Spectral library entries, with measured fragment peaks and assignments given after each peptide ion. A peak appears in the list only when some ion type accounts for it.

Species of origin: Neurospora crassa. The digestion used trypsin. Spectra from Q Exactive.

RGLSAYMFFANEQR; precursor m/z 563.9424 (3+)
1. 104.053[16] imm(M)
2. 120.081[100] imm(F)
3. 136.076[20] imm(Y)
4. 158.093[3] y1-NH3
5. 175.119[12] y1
6. 191.118[4] internal FA-CO
7. 219.113[3] internal FA
8. 267.150[4] internal FF-CO
9. 286.151[4] y2-NH3
10. 295.143[3] internal FF
11. 303.178[13] y2
12. 432.219[3] y3
13. 457.291[7] a5
14. 485.283[15] b5
15. 529.237[4] y4-NH3
16. 546.263[13] y4
17. 600.274[3] y5-NH3
18. 617.300[28] y5
19. 620.351[19] a6
20. 631.322[1] b6-NH3
21. 648.347[32] b6
22. 747.340[4] y6-NH3
23. 751.392[21] a7
24. 764.368[26] y6
25. 779.387[25] b7
26. 898.460[15] a8
27. 911.438[14] y7
28. 926.453[10] b8
Certainty: 99%

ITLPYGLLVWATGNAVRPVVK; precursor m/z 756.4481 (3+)
1. 129.103[15] y1-H2O
2. 130.087[14] y1-NH3
3. 136.076[23] imm(Y)
4. 147.113[18] y1
5. 159.092[25] imm(W)
6. 183.149[20] internal LP-CO
7. 187.144[49] a2
8. 197.129[100] b2-H2O
9. 211.145[11] internal LP
10. 215.139[44] b2
11. 221.093[11] internal YG
12. 233.129[55] internal PY-CO
13. 246.181[9] y2
14. 261.124[24] internal PY
15. 284.197[23] internal GLL
16. 310.213[27] b3-H2O
17. 318.145[68] internal PYG
18. 334.177[14] internal YGL
19. 431.230[57] internal LPYG
20. 442.305[10] y4
21. 544.314[42] internal PYGLL
22. 598.412[11] y5
23. 643.382[25] internal PYGLLV
24. 649.376[13] y12^2
25. 697.479[10] y6
26. 939.578[29] y9
27. 1040.627[38] y10
28. 1111.661[56] y11
29. 1297.739[61] y12
30. 1396.809[21] y13
31. 1509.889[11] y14
Certainty: 99%

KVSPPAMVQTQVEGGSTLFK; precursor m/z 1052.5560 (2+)
1. 120.081[20] imm(F)
2. 129.103[100] y1-H2O
3. 130.086[20] y1-NH3
4. 147.113[23] y1
5. 157.098[31] internal SP-CO
6. 169.097[10] internal PA
7. 185.092[22] internal SP
8. 266.151[21] internal PPA
9. 276.172[10] y2-H2O
10. 294.181[49] y2
11. 315.203[12] b3
12. 353.182[20] internal SPPA
13. 397.191[22] internal PPAM
14. 407.264[26] y3
15. 496.259[28] internal PPAMV
16. 508.311[19] y4
17. 709.385[36] y7
18. 711.372[10] b7
19. 810.448[10] b8
20. 838.425[26] y8
21. 846.931[9] y16^2
22. 895.461[95] y17^2
23. 1166.601[11] y11
24. 1294.651[25] y12
25. 1393.707[22] y13
26. 1692.850[9] y16
Certainty: 99%

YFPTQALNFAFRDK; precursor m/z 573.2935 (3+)
1. 101.072[13] imm(Q)
2. 120.081[100] imm(F)
3. 129.103[28] y1-H2O
4. 130.087[8] y1-NH3
5. 136.076[73] imm(Y)
6. 147.113[13] y1
7. 171.113[12] internal PT-CO
8. 199.109[6] internal PT
9. 228.136[5] internal LN
10. 244.129[6] y2-H2O
11. 283.144[32] a2
12. 309.156[8] internal PTQ-H2O
13. 311.138[5] b2
14. 327.167[7] internal PTQ
15. 398.203[8] internal PTQA
16. 565.312[6] y4
17. 636.348[10] y5
18. 783.417[8] y6
19. 897.465[16] y7
20. 1010.543[8] y8
21. 1081.571[9] y9
Certainty: 99%